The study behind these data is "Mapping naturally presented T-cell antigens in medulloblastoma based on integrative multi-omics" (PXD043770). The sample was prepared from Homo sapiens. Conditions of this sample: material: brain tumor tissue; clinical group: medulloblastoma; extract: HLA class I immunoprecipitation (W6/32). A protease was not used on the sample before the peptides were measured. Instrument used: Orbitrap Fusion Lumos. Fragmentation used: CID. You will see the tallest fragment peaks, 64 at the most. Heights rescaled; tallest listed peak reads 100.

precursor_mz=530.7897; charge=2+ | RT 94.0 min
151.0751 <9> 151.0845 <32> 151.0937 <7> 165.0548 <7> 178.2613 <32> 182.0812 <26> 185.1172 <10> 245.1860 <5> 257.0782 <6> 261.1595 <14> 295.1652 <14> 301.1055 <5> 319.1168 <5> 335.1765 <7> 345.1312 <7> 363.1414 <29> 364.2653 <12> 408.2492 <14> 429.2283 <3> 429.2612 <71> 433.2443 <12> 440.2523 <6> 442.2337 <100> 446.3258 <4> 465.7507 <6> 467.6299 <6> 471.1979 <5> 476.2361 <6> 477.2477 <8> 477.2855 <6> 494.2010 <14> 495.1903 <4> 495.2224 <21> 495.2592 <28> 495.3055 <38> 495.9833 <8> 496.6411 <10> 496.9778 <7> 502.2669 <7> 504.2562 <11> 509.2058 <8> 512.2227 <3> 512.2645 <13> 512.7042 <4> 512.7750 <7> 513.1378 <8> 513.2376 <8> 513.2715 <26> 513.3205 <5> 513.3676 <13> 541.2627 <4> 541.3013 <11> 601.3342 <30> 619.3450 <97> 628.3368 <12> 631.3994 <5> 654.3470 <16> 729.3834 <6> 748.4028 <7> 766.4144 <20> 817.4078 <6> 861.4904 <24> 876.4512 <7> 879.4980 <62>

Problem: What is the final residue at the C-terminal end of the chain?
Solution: Tyrosine, written Y.

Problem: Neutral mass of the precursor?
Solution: That works out to 1059.565 Da: (m/z − 1.00728) × 2.

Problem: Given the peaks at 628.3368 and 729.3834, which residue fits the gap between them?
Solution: A residue mass of 101.0477, that of threonine (T), matches the observed gap of 101.0466.

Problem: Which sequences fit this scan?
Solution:
1. ALFTSVFLY (prob. 99%)

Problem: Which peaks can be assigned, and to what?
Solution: 442.23 y3; 619.35 b6; 879.50 b8; 601.33 b6-H2O; 182.08 y1; 861.49 b8-H2O; 766.41 b7; 261.16 internal LF; 295.17 y2; 628.34 y5; 433.24 b4; 541.30 y4; 876.45 y7; 748.40 b7-H2O; 502.27 b5-H2O; 729.38 y6

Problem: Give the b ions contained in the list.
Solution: b4, b6, b7 and b8.

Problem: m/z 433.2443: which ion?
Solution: The ion b4 gives the peak at m/z 433.2443; it corresponds to the first 4 residues (ALFT), charge 1+.

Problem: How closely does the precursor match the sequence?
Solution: The theoretical value, m/z 530.7893, yields a relative error of +0.7 ppm.